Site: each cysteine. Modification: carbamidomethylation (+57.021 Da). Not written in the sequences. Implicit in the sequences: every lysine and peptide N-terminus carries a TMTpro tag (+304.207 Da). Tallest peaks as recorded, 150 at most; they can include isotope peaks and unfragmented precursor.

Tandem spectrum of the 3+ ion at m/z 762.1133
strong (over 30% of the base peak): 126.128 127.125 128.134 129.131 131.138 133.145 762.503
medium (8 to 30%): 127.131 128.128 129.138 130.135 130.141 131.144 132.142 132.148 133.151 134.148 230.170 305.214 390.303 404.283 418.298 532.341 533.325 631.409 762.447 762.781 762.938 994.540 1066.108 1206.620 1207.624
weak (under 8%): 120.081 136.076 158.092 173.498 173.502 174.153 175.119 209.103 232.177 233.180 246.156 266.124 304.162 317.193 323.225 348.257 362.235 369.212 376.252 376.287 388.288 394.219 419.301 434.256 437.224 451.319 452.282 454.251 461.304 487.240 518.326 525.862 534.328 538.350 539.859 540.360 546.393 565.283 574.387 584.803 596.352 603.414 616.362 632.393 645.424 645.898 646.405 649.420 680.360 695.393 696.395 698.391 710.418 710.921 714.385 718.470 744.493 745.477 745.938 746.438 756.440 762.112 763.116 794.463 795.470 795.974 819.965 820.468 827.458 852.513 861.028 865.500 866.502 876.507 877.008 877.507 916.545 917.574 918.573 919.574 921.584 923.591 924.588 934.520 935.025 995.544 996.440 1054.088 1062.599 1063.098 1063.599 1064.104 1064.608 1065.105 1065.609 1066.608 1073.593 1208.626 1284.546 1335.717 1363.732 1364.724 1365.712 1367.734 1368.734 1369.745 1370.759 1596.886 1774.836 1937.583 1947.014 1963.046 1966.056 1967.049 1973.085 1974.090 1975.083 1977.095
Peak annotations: 175.119: y1 +R, 246.156: y2 +A, 317.193: y3 +A, 454.251: y4 +H, 695.393: y6 +LQ, 794.463: y7 +V, 865.500: y8 +A, 994.540: y9 +E, 1206.620: y11 +PD, 819.965: y12++ +K, 876.507: y13++ +I, 418.298: b1 +L, 533.325: b2 +D, 646.405: b3 +I, 539.859: b4++ +K, 645.898: b6++ +PD, 710.418: b7++ +E, 745.938: b8++ +A, 795.470: b9++ +V, 158.092: y1-NH3, 437.224: y4-NH3, 565.283: y5-NH3, 390.303: a1, 756.440: precursor-NH3+++, 762.112: precursor+++, 305.214: cleaved tag, 126.128: reporter ion, 127.125: reporter ion, 127.131: reporter ion, 128.128: reporter ion, 128.134: reporter ion, 129.131: reporter ion, 129.138: reporter ion, 130.135: reporter ion, 130.141: reporter ion, 131.138: reporter ion, 131.144: reporter ion, 132.142: reporter ion, 132.148: reporter ion, 133.145: reporter ion, 133.151: reporter ion, 134.148: reporter ion, 419.301: b1 13C, 534.328: b2 13C, 540.360: b4++ 13C, 696.395: y6 13C, 710.921: b7++ 13C, 746.438: b8++ 13C, 795.974: b9++ 13C, 820.468: y12++ 13C, 866.502: y8 13C, 877.008: y13++ 13C, 877.507: y13++ 13C2, 995.544: y9 13C, 1207.624: y11 13C, 1208.626: y11 13C2
Rank 1: LDIKPDEAVLQHAAR (confidence 0.99)
Formula: C89[13C]14H172N24[15N]4O29
Share of listed intensity explained: 62%
Bonds covered: 12 of 14
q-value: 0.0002
Measured neutral mass: 2283.318 Da

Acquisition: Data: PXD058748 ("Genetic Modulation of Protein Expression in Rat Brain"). This sample is of Rattus norvegicus origin. Sample details: material: whole brain. Cleavage enzyme: trypsin. Spectra from Orbitrap Fusion, fragmentation method HCD.